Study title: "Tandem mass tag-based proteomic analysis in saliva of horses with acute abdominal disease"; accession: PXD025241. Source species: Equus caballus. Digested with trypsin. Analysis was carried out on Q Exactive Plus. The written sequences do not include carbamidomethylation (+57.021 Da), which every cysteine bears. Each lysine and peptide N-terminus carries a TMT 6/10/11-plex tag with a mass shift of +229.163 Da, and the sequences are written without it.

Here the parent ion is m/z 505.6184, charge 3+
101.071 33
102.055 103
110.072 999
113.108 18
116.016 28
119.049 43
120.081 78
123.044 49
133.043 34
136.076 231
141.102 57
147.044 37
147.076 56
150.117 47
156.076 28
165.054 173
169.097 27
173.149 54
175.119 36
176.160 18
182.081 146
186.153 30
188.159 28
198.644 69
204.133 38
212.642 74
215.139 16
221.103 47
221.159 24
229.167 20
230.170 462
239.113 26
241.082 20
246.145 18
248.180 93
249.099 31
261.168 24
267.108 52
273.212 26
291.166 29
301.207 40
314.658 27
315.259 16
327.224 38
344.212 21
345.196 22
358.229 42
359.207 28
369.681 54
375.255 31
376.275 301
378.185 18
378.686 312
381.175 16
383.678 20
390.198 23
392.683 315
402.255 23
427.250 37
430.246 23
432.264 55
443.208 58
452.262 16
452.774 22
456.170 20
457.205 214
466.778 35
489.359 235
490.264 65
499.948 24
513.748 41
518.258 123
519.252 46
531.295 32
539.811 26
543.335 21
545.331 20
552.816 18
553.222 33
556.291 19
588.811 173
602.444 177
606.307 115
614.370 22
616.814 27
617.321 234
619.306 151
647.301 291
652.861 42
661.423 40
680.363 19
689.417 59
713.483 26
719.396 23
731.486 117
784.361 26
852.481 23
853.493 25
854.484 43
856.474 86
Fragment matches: y1 at 376.275, y2 at 489.359, y3 at 602.444, y4 at 731.486, b1 at 301.207, b2 at 358.229, b3 at 518.258, b4 at 647.301, b5 at 784.361, b5 2+ at 392.683, b6 2+ at 457.205, b7 2+ at 513.748, b5-H2O 2+ at 383.678, a1 at 273.212, a3 at 490.264, a4 at 619.306, internal EH-CO at 239.113, internal EH-H2O at 249.099, internal EH at 267.108, Imm-E at 102.055, Imm-H at 110.072, Imm-C(cam) at 133.043, cleaved tag at 230.170
Possible sequences:
#1 AGCEHELLK | confident
Modified residues: only the fixed ones; Chemical formula: C60[13C]8H113N15[15N]2O19S; Bonds covered: 8 of 8; Termini: one end was not made by the enzyme